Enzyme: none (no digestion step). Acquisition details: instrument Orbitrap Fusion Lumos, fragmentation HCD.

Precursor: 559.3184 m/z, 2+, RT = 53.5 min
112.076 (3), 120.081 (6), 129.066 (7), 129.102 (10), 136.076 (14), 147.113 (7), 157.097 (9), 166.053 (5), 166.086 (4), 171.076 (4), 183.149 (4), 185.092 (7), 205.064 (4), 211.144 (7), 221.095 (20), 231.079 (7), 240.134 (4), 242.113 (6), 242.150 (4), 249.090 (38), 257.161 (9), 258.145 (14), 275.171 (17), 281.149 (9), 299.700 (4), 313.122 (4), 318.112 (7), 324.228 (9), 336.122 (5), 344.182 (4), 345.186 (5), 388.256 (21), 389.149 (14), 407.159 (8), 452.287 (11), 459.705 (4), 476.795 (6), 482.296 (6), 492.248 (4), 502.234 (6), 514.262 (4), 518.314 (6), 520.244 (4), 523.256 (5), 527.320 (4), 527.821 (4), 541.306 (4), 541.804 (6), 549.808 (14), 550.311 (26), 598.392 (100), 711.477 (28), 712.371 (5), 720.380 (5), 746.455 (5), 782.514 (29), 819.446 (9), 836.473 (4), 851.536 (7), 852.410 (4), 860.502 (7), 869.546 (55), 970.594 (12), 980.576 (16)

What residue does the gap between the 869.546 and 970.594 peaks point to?
Gap of 101.048 observed, consistent with residue mass 101.048 for threonine (T).

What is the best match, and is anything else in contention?
M[Oxidation]TSALPIIQK
Confidence: near certain, 99%

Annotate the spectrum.
y5 598.39, y8 869.55, b2 249.09, y7 782.51, y6 711.48, precursor-H2O++ 550.31, y3 388.26, a2 221.10, y2 275.17, b4-H2O 389.15, y2-NH3 258.15, y9 970.59, int(PIIQ) 452.29, y1-H2O 129.10, y2-H2O 257.16, int(LPI) 324.23, b4 407.16, y1 147.11, b3-H2O 318.11, int(LP) 211.14, b2-H2O 231.08, y8-H2O 851.54, b2-CH4SO 185.09, y9-H2O++ 476.80, b5-H2O 502.23, b3 336.12, b7-H2O 712.37, int(LP-CO) 183.15, a5 492.25, b5 520.24, y5++ 299.70, int(IQ) 242.15, precursor-CH4SO++ M+1 527.82, precursor-CH4SO++ 527.32